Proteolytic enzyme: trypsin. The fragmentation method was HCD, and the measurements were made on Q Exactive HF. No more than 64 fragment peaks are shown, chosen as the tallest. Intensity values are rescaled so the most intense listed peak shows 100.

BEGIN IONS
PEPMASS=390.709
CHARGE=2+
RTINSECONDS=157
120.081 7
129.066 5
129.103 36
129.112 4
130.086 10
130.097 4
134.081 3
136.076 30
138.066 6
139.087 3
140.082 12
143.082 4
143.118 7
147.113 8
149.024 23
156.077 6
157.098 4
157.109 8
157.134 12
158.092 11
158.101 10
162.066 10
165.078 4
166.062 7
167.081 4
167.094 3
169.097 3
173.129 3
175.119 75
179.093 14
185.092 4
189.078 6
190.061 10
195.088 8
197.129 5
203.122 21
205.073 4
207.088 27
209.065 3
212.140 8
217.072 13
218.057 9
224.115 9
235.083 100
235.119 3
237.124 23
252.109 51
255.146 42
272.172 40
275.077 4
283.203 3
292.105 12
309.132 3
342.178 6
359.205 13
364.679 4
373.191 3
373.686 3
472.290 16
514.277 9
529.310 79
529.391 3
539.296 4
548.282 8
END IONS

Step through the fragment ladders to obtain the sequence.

The precursor at m/z 390.709, charge 2+, has a neutral mass of 779.403 Da.

With water plus a proton (19.018) as the starting point, the y ladder from the C-terminus reads:
y1 175.119: +156.101 = R
y2 272.172: +97.053 = P
y3 359.205: +87.033 = S
y4 472.290: +113.085 = L/I
y5 529.310: +57.020 = G
The last y ion falls 251.10 short of MH+, which corresponds to a gap that may be H + N (this step gives no order)

b series (read from the N-terminus; start 1.007, a proton):
b2 252.109: +251.102 = a gap that may be H + N (this step gives no order)
b3 309.132: +57.023 = G

So far the sequence reads {251.102}GLSPR, with masses in place of the unread parts. L stands for leucine or isoleucine, which have the same mass.

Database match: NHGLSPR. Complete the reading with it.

251.102 = NH (calculated 251.102)
The peptide's calculated mass is 779.404 Da.

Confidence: good, 90%
Peak assignments: immonium R = 129.112; int(SP-CO) = 157.098; y_1-H2O = 157.109; y_1-NH3 = 158.092; int(SP-H2O) = 167.081; int(HG-CO) = 167.094; y_1 = 175.119; int(SP) = 185.092; int(HG) = 195.088; a_2 = 224.115; b_2-NH3 = 235.083; b_2 = 252.109; y_2-NH3 = 255.146; y_2 = 272.172; b_3-NH3 = 292.105; b_3 = 309.132; y_3-NH3 = 342.178; y_3 = 359.205; y_4 = 472.290; y_5 = 529.310